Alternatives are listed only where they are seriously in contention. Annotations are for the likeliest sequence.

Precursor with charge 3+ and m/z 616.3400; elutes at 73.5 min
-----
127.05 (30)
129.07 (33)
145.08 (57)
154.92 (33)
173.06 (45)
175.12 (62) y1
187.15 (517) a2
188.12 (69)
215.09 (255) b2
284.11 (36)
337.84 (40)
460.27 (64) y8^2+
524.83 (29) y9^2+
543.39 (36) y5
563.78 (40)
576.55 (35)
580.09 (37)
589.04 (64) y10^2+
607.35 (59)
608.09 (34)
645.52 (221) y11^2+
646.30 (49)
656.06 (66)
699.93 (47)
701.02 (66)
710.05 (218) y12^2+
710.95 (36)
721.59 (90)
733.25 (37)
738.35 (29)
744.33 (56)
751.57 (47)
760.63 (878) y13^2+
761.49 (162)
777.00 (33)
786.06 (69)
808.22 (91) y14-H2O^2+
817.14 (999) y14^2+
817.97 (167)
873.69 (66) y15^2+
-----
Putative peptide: TLITELQEGRYPIGTR
Confidence in the match: almost certain
Elemental formula: C81H135N23O26; Monoisotopic mass: 1845.9949 Da; Error: +1.8 ppm; Matched intensity: 70%; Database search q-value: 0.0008

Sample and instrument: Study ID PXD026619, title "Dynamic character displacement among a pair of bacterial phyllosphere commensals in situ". Species in the dataset: Rhizobium sp. Leaf68 and Sphingomonas sp. Leaf257. Proteolytic enzyme: trypsin. Instrument and fragmentation method: Orbitrap Fusion, HCD. MS2 resolution: low (0.5 m/z tolerance).